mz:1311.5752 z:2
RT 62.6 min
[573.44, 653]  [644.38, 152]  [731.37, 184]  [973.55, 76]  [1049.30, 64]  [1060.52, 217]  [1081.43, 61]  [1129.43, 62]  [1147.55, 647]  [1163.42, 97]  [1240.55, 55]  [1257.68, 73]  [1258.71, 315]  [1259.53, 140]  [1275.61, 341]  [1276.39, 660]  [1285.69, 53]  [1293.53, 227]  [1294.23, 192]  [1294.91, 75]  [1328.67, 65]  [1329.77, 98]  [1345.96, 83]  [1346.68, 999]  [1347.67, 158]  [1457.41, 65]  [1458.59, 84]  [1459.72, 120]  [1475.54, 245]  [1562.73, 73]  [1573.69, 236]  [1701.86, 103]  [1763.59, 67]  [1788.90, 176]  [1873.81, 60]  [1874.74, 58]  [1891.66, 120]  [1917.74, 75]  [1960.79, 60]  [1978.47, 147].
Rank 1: MDVDEDESQNIAQSSNQSAPVETK
Match confidence: firm
Close rivals: none close
Calculated monoisotopic mass: 2621.1399 Da | Mass error: -1.5 ppm | Explained intensity: 79% | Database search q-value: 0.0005 | Organism: Saccharomyces cerevisiae | Observed mass: 2621.136 Da
Ions assigned: y5 573.44, y6 644.38, y7 731.37, y9 973.55, b9 1049.30, y10 1060.52, y20++ 1081.43, y11-H2O 1129.43, y11 1147.55, b10 1163.42, y12-H2O 1257.68, y12 1275.61, b11 1276.39, y13-H2O 1328.67, y13 1346.68, y13 M+1 1347.67, b13-NH3 1458.59, y14 1459.72, b13 1475.54, b14 1562.73, y15 1573.69, y16 1701.86, b16 1763.59, y17 1788.90, b17-H2O 1873.81, b17 1891.66, b18-H2O 1960.79

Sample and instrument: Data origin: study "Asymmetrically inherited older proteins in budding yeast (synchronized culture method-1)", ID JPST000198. The biological source of the sample is Saccharomyces cerevisiae. Cleaved with trypsin. Note that the instrument was LTQ Orbitrap. Fragments were measured at unit resolution, so match them within 0.5 m/z.